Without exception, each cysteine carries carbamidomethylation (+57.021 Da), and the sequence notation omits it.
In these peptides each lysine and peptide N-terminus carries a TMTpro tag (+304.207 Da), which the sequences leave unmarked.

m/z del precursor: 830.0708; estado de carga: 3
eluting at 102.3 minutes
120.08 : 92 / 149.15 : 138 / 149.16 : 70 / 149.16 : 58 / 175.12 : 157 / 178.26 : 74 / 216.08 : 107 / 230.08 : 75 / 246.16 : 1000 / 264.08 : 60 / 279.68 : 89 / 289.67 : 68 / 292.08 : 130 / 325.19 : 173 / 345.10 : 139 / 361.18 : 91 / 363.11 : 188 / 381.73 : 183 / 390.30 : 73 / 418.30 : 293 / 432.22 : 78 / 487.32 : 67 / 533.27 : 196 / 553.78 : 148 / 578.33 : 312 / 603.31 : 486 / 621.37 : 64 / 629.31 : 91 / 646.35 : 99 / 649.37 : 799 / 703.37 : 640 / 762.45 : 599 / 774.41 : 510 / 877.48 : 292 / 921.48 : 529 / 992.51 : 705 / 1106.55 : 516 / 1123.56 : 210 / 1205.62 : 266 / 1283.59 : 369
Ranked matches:
  ICALDDNVCMAFAGLTADAR: 99%
Modifications: only the fixed ones; Calculated monoisotopic mass: 2487.1881 Da; Precursor error: +1.0 ppm; Matched intensity: 83%; From protein: Proteasome subunit alpha type-7 (Psma7, Q9Z2U0); Location: 62-81; Species: Mus musculus; Order not fixed by the main ion series: M10-A11
Ion assignments: 175.12 is y1+; 246.16 is y2+; 361.18 is y3+; 432.22 is y4+; 533.27 is y5+; 646.35 is y6+; 703.37 is y7+; 774.41 is y8+; 921.48 is y9+; 1123.56 is y11+; 1283.59 is y12+; 418.30 is b1+; 578.33 is b2+; 649.37 is b3+; 762.45 is b4+; 877.48 is b5+; 992.51 is b6+; 1106.55 is b7+; 1205.62 is b8+; 390.30 is a1+; 621.37 is a3+; 230.08 is internal DN; 264.08 is internal CM-CO; 292.08 is internal CM; 345.10 is internal DDN; 363.11 is internal CMA; 120.08 is F immonium

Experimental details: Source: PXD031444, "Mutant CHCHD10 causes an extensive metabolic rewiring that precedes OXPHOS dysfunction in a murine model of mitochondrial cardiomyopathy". Sample origin: Mus musculus. Digestion protease: trypsin. Acquisition: HCD on Orbitrap Fusion Lumos.